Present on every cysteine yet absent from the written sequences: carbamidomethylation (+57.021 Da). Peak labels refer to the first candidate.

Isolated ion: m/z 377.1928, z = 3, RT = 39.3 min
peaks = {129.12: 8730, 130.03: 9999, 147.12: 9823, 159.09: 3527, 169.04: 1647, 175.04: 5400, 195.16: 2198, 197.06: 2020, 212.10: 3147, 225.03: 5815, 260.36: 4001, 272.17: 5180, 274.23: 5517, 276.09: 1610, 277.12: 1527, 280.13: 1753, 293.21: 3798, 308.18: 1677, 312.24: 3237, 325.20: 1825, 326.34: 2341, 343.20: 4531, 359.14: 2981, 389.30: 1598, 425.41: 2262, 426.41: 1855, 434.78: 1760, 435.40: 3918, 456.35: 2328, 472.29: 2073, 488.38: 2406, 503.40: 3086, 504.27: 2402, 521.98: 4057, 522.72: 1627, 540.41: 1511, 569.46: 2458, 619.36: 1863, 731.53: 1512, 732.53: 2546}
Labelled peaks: y1-18 = 129.12, y1 = 147.12, immonium W = 159.09, b2 = 175.04, y2 = 260.36, y7(2+) = 434.78, y4 = 503.40, y9(2+) = 521.98, y6 = 731.53
Best candidate: SSSHLDGWLK
Match probability: 99%
Runners-up: nothing close
Mods: none; Chemical formula: C50H76N14O16; Monoisotopic mass: 1128.5564 Da; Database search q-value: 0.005; Measured neutral mass: 1128.557 Da; Residues whose order the peaks leave open: L5-D6, G7-W8

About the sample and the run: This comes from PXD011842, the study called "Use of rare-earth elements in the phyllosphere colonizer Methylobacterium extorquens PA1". The sample was prepared from Methylorubrum extorquens PA1. Recorded for this sample: strain: PA1; material: bacterial cells. Proteolysis: trypsin. Note that the data were acquired on Orbitrap Fusion with HCD fragmentation. Fragment masses are of low resolution, good to about 0.5 m/z.